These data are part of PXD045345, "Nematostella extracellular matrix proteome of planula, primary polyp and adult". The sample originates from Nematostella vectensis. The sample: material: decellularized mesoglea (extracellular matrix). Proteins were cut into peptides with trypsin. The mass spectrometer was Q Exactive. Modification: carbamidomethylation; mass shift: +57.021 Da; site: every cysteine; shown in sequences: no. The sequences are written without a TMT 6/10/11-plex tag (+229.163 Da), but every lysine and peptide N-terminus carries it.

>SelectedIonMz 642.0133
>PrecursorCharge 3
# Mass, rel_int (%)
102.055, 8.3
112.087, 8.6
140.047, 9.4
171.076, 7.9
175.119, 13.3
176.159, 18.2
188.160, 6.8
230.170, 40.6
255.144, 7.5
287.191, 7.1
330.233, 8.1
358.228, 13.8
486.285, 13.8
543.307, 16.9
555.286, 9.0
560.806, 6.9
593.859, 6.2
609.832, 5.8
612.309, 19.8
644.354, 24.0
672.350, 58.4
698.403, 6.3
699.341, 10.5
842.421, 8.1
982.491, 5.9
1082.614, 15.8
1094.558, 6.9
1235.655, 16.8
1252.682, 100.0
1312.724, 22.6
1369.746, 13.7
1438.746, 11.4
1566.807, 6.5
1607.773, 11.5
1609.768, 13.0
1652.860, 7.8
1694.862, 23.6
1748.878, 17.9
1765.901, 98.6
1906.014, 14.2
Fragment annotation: y1 at 175.119, y5 at 555.286, y6 at 612.309, y8 at 1082.614, y10 at 1252.682, y12 at 1438.746, y13 at 1566.807, b1 at 287.191, b2 at 358.228, b3 at 486.285, b4 at 543.307, b5 at 672.350, b7 at 842.421, b9 at 1312.724, b10 at 1369.746, b13 at 1652.860, y2-NH3 at 255.144, y10-NH3 at 1235.655, a2 at 330.233, a5 at 644.354, int(P[+15.9949]G) at 171.076, int(P[+15.9949]GP[+15.9949]KG) at 698.403, immonium E at 102.055, immonium R-NH3 at 112.087, tag ion at 230.170
Candidate peptides:
1. GAQGEP[+15.9949]GP[+15.9949]KGP[+15.9949]P[+15.9949]GPR [70%]